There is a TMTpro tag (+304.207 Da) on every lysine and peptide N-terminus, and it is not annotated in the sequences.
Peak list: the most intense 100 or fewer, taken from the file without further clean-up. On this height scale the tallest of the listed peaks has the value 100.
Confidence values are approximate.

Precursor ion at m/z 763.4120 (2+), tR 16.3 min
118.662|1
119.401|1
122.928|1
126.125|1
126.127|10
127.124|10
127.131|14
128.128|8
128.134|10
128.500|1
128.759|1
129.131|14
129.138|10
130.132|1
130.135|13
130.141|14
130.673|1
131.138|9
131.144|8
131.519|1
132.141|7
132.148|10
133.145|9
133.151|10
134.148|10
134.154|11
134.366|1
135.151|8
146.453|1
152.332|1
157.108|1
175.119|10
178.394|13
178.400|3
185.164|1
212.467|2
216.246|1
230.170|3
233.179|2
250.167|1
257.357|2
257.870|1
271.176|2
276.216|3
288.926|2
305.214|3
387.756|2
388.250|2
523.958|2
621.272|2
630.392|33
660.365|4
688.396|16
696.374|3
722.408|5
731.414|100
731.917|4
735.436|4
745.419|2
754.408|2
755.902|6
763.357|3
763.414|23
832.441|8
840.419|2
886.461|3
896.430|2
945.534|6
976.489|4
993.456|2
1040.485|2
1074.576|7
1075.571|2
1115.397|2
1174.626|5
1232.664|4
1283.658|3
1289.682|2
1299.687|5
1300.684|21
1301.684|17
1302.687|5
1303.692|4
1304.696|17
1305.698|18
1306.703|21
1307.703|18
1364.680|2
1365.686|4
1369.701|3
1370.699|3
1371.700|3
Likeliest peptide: M[Oxidation]ELSDGSVVIR (0.99)
Calculated mass: 1524.8142 Da | Error: -3.1 ppm | Share of listed intensity explained: 60% | Backbone bonds with an ion: 6 of 10 | From protein: Large ribosomal subunit protein bL31m (MRPL36, P36531) | Residues: 49-59 | Observed mass: 1524.809 Da | Order not shown by the fragments: L3-S4, G6-S7, V8-I10
Interpreted peaks:
| m/z | ion |
|---|---|
| 126.125 | reporter ion |
| 126.127 | reporter ion |
| 127.124 | reporter ion |
| 127.131 | reporter ion |
| 128.128 | reporter ion |
| 128.134 | reporter ion |
| 129.131 | reporter ion |
| 129.138 | reporter ion |
| 130.132 | reporter ion |
| 130.135 | reporter ion |
| 130.141 | reporter ion |
| 131.138 | reporter ion |
| 131.144 | reporter ion |
| 132.141 | reporter ion |
| 132.148 | reporter ion |
| 133.145 | reporter ion |
| 133.151 | reporter ion |
| 134.148 | reporter ion |
| 134.154 | reporter ion |
| 135.151 | reporter ion |
| 157.108 | y1-H2O |
| 175.119 | y1 |
| 271.176 | y2-NH3 |
| 305.214 | cleaved tag |
| 630.392 | y6 |
| 731.414 | precursor-CH4SO²⁺ |
| 731.917 | precursor-CH4SO²⁺ M+1 |
| 745.419 | y7 |
| 754.408 | precursor-H2O²⁺ |
| 763.414 | precursor²⁺ |
| 896.430 | b5 |
| 945.534 | y9 |
| 976.489 | b7-CH4SO |
| 1040.485 | b7 |
| 1074.576 | y10 |
| 1075.571 | y10 M+1 |
| 1174.626 | b9-CH4SO |

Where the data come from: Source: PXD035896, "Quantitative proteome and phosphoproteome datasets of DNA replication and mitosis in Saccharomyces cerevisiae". Sample: Saccharomyces cerevisiae. Conditions of this sample: strain: W303; material: cells; genotype: wild type; medium: YEPD (yeast extract, peptone, glucose); method: TMT isobaric labelling. Proteins were digested with trypsin. Fragmentation by HCD.